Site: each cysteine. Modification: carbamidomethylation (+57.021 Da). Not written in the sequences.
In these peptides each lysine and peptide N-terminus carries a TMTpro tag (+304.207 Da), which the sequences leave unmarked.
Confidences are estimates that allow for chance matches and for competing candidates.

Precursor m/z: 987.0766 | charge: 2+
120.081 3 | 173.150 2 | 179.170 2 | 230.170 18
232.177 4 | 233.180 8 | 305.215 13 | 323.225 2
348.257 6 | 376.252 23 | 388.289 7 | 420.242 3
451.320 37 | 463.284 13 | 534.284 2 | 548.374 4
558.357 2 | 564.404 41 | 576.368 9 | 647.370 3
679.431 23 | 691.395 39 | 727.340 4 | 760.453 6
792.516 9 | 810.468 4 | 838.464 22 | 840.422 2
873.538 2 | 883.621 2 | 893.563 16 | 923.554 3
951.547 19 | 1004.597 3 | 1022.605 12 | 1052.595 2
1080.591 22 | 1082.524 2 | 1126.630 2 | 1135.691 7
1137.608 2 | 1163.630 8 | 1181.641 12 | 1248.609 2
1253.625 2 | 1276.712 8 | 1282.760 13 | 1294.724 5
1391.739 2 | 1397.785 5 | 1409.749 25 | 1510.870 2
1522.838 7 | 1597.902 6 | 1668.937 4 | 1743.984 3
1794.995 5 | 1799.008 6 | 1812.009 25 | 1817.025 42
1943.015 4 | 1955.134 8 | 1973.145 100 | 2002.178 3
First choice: ASLDFLETIDLK
Posterior probability: 99%
Chemical formula: C78[13C]14H151N15[15N]4O27; Theoretical neutral mass: 1972.1378 Da; Precursor mass error: +0.4 ppm; Bond coverage: 11 of 11; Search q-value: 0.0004; Species: Python bivittatus; Residues the ladder does not order: none
Peak annotations: parent+ at 1973.15; y2+ at 564.40; b4+ at 691.40; y1+ at 451.32; b10+ at 1409.75; y3+ at 679.43; b1+ at 376.25; b5+ at 838.46; b7+ at 1080.59; b6+ at 951.55; y5+ at 893.56; intact tag at 305.22; y8+ at 1282.76; b2+ at 463.28; b8+ at 1181.64; y6+ at 1022.61; y4+ at 792.52; b3+ at 576.37; b8-H2O+ at 1163.63; b9-H2O+ at 1276.71; b11+ at 1522.84; y7+ at 1135.69; a1+ at 348.26; y11+ at 1597.90; y9+ at 1397.79; b9+ at 1294.72; a5+ at 810.47; a3+ at 548.37; a6+ at 923.55; y6-H2O+ at 1004.60; immonium F at 120.08; b3-H2O+ at 558.36; a7+ at 1052.60; y10+ at 1510.87; b10-H2O+ at 1391.74

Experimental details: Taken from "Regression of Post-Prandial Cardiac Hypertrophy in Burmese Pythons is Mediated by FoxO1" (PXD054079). Organism of origin: Python bivittatus. Experimental condition: material: heart ventricle tissue; mixed: pooled feeding timepoints (TMT multiplex). Digestion: trypsin. The mass spectrometer used for acquisition was Q Exactive HF-X. The software merged each recognised isotope cluster into one peak at charge 1.